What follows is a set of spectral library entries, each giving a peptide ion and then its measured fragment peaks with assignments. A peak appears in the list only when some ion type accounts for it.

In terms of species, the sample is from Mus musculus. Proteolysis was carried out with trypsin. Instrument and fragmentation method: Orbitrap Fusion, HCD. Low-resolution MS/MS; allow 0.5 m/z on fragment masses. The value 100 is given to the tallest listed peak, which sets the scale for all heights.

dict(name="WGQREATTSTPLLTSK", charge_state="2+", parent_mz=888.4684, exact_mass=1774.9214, MZ=[129.1, 879.2, 1118.6, 335.1, 658.4, 1328.7, 759.3, 147.1, 234.1, 999.4, 448.3, 1441.8], y=[100, 91, 68, 42, 40, 38, 36, 34, 32, 31, 29, 22], ion=["y1-18", "precursor-18^2", "b10", "y3", "y6", "b12", "y7", "y1", "y2", "b9-18", "y4", "b13"])
Probability: 99%

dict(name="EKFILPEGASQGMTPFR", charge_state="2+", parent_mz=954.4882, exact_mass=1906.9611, MZ=[1277.6, 1278.6, 518.3, 1390.7, 631.4, 405.3, 258.1, 240.1, 1391.7, 945.7, 500.3, 826.4, 1229.7, 613.4, 639.5, 603.4, 1051.5, 632.4, 387.2, 502.2, 519.3, 175.2], y=[100, 70, 19, 18, 17, 16, 15, 14, 14, 12, 11, 11, 9, 9, 8, 8, 8, 8, 7, 6, 6, 6], ion=["y12", "y12 isotope", "b4", "y13", "b5", "b3", "b2", "b2-18", "y13 isotope", "precursor-18^2", "b4-18", "y15^2", "a12", "b5-18", "y12^2", "a5", "y10", "b5 isotope", "b3-18", "y4-18", "b4 isotope", "y1"])
Probability: 99%

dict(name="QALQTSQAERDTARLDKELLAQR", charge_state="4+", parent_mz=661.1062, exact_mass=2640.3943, MZ=[734.6, 777.4, 701.0, 814.8, 838.8, 857.6, 172.1, 313.2, 200.1, 858.6], y=[100, 98, 43, 37, 36, 11, 10, 9, 9, 5], ion=["y19^3", "y20^3", "b13^2 or y18^3", "y21^3", "y22^3", "y7", "a2", "b3", "b2", "y7 isotope"])
Probability: 98%